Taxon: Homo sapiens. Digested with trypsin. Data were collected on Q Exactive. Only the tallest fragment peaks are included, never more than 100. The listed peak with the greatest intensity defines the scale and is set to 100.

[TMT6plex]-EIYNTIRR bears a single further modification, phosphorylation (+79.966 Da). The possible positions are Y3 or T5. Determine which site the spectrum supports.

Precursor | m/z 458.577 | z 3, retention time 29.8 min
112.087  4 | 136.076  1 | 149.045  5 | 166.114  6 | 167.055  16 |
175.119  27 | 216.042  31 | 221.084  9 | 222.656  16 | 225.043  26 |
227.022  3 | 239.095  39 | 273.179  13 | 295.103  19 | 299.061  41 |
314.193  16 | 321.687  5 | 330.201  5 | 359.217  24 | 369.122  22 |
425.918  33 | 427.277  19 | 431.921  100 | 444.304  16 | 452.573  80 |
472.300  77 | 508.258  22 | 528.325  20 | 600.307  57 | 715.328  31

y4^2 at 273.179, y5^2 at 330.201 and b3 at 715.328 will fit Y3 but will not fit T5. The peptide is [TMT6plex]-EIY[Phospho]NTIRR, with the modification on Y3.

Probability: 99%
Peaks accounted for:
m/z 175.119: y1
m/z 166.114: y2^2
m/z 444.304: y3
m/z 222.656: y3^2
m/z 273.179: y4^2
m/z 330.201: y5^2
m/z 508.258: y7^2
m/z 472.300: b2
m/z 715.328: b3
m/z 600.307: b7^2
m/z 314.193: y2-NH3
m/z 427.277: y3-NH3
m/z 528.325: y4-NH3
m/z 321.687: y5-NH3^2
m/z 425.918: prec-H3PO4^3
m/z 452.573: prec-H2O^3
m/z 112.087: R-NH3 immonium
m/z 136.076: Y immonium
m/z 216.042: Y(ph) immonium